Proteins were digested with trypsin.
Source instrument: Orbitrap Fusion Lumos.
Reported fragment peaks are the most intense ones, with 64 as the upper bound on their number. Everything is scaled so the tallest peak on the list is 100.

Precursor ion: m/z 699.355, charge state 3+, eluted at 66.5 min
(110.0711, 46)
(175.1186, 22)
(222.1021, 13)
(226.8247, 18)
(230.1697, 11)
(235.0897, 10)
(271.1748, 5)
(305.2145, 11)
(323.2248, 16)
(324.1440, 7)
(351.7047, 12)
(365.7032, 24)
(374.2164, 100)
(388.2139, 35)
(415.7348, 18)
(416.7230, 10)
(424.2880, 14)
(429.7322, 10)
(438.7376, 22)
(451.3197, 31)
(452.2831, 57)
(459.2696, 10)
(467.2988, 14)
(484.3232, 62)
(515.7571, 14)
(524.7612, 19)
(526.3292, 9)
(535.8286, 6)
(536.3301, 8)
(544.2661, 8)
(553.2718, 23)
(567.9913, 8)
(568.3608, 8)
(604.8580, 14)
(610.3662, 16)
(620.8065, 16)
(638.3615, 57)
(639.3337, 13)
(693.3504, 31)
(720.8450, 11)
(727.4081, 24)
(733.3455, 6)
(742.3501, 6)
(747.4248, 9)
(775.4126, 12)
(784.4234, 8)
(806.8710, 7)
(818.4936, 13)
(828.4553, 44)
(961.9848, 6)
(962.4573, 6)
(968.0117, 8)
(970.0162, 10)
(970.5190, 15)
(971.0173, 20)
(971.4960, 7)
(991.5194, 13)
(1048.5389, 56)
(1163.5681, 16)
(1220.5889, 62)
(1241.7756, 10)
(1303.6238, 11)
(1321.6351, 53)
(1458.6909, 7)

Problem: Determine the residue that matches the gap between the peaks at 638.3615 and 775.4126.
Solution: Delta = 137.0511; match: histidine (H) (residue mass 137.0589).

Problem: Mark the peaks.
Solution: 175.1186 is y1, 484.3232 is y4, 727.4081 is y6, 828.4553 is y7, 991.5194 is y8, 1048.5389 is y9, 1163.5681 is y10, 1220.5889 is y11, 1321.6351 is y12, 1458.6909 is y13, 452.2831 is b1, 638.3615 is b2, 775.4126 is b3, 388.2139 is b3^2+, 438.7376 is b4^2+, 524.7612 is b6^2+, 553.2718 is b7^2+, 742.3501 is b10^2+, 806.8710 is b11^2+, 271.1748 is y2-NH3, 467.2988 is y4-NH3, 1303.6238 is y12-H2O, 720.8450 is y13-H2O^2+, 429.7322 is b4-H2O^2+, 515.7571 is b6-H2O^2+, 544.2661 is b7-H2O^2+, 733.3455 is b10-H2O^2+, 424.2880 is a1, 610.3662 is a2, 747.4248 is a3, 693.3504 is precursor-H2O^3+, 324.1440 is internal WH, 110.0711 is Imm-H, 305.2145 is tag ion

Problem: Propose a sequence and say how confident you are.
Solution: (+304.21)-FWHTGN(+0.98)GYTNEPVLR (0.99)

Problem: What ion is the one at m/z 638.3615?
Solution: The peak at m/z 638.3615 belongs to b2, i.e. the first 2 residues (FW), charge 1+.

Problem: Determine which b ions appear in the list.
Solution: b1, b2, b3, b4, b6, b7, b10 and b11.